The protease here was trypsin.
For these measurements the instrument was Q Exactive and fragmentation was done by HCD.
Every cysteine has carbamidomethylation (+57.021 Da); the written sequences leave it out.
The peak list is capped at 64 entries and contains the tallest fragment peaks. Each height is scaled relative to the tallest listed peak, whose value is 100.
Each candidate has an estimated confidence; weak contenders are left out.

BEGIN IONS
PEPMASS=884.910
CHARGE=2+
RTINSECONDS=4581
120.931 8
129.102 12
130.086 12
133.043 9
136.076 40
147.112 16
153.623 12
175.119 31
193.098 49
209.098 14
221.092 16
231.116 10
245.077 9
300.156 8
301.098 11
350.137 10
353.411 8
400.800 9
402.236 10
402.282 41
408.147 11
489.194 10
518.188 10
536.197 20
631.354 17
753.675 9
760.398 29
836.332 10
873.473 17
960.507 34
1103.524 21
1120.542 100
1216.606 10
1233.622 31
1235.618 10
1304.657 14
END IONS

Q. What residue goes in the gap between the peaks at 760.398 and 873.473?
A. A gap of 113.075 fits leucine or isoleucine (L/I), residue mass 113.084.

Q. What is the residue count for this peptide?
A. 15 residues.

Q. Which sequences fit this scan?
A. GYEDAICSIENDKVR
ID confidence: 0.99

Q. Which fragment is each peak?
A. 133.043 -> imm(C(cam)), 136.076 -> imm(Y), 175.119 -> y(1), 193.098 -> a(2), 221.092 -> b(2), 245.077 -> int ED, 300.156 -> int DAI, 350.137 -> b(3), 402.282 -> y(3), 518.188 -> b(5)-H2O, 536.197 -> b(5), 631.354 -> y(5), 760.398 -> y(6), 873.473 -> y(7), 960.507 -> y(8), 1103.524 -> y(9)-NH3, 1120.542 -> y(9), 1216.606 -> y(10)-NH3, 1233.622 -> y(10), 1304.657 -> y(11)

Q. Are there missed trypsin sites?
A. 1 left uncut: after K13.